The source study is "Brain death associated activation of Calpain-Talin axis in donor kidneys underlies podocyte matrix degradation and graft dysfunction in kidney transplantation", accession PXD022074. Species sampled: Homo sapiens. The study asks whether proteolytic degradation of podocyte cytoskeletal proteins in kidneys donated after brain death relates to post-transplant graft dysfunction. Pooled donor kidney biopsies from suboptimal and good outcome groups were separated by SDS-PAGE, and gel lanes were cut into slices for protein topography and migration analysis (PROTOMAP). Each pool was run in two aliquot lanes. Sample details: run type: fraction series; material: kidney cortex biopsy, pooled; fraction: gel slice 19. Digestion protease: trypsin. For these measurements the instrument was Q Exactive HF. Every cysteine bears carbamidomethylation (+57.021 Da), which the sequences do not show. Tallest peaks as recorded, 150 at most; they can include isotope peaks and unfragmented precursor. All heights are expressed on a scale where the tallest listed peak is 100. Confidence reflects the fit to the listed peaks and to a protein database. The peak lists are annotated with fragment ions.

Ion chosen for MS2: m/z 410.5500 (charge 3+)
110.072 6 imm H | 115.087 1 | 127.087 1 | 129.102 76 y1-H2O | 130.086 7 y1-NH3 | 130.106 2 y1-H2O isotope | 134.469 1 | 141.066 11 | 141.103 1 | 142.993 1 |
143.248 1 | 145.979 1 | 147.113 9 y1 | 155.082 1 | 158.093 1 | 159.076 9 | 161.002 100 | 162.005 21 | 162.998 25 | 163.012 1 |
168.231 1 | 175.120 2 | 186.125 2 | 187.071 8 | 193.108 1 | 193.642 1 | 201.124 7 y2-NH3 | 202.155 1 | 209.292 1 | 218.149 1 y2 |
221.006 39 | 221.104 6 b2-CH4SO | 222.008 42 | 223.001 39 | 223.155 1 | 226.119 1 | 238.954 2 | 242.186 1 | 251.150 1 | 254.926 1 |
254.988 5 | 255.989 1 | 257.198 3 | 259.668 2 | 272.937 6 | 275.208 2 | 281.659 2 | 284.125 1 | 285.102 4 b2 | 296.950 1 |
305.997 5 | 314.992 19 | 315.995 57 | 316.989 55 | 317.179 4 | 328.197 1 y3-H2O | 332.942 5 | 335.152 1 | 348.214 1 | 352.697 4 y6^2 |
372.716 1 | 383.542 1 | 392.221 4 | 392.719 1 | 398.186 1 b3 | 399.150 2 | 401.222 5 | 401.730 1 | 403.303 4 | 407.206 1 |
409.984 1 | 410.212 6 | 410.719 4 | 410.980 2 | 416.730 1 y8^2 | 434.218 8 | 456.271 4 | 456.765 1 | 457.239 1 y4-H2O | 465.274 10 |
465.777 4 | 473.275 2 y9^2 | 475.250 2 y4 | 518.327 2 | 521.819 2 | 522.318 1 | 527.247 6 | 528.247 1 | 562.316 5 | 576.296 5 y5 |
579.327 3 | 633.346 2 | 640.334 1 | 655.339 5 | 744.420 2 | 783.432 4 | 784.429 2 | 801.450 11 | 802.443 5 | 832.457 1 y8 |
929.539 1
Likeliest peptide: M[Oxidation]HLAGKTEQAK, 0.90
Mods: oxidation on M1 | Elemental formula: C51H88N16O17S | Intensity explained: 18% | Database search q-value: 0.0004 | Protein match: 28 kDa heat- and acid-stable phosphoprotein (PDAP1, Q13442) | Location: 127-137 | Organism: Homo sapiens | Observed mass: 1228.628 Da | Residues the ladder does not order: M1-H2, A4-G5, E8-Q9